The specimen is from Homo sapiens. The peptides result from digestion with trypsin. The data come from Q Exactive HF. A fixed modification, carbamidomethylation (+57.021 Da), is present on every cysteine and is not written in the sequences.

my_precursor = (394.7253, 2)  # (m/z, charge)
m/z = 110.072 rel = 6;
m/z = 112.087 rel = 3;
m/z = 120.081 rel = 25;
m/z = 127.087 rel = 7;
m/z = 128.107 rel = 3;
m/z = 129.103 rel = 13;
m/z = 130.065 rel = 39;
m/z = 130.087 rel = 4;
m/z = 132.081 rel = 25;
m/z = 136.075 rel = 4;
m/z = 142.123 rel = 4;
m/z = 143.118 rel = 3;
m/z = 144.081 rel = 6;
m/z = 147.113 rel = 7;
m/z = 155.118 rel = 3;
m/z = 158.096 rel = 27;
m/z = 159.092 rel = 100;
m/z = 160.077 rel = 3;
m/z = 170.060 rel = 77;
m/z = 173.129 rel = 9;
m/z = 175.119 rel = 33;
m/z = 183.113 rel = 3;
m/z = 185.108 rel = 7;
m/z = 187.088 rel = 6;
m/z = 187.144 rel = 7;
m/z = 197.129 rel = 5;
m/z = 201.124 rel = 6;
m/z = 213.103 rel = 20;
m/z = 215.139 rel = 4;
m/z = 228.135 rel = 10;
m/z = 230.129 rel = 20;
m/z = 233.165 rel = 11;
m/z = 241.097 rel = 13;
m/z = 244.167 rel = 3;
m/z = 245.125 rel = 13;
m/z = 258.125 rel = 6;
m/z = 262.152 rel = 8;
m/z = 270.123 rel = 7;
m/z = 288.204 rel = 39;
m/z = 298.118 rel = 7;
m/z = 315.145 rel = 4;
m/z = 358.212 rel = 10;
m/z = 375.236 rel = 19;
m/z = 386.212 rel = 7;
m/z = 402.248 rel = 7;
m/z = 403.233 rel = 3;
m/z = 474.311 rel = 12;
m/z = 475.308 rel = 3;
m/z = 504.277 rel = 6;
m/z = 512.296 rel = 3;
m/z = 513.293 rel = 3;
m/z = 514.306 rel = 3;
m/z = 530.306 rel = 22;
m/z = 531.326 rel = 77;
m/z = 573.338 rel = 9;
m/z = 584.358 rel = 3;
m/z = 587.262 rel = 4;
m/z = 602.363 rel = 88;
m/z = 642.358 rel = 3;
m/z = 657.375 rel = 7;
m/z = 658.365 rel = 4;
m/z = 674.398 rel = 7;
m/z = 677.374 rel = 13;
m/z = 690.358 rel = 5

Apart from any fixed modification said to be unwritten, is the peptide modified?
No.

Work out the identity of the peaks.
112.087 imm R-17, 159.092 imm W, 173.129 int LS-28, 175.119 y1, 183.113 int LS-18, 201.124 int LS, 228.135 int AGV, 230.129 a2, 245.125 y2-17, 258.125 b2, 262.152 y2, 315.145 b3, 358.212 y3-17, 375.236 y3, 386.212 precursor-17(2+), 531.326 y5, 584.358 y6-18, 602.363 y6

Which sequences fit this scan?
WAGVLSR
How sure: 99%

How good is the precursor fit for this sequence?
Theory gives m/z 394.7243; the error is then +2.5 ppm.

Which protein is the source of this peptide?
Plakophilin-3 (PKP3, Q9Y446), residues 642 to 648.

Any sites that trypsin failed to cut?
No missed cleavages.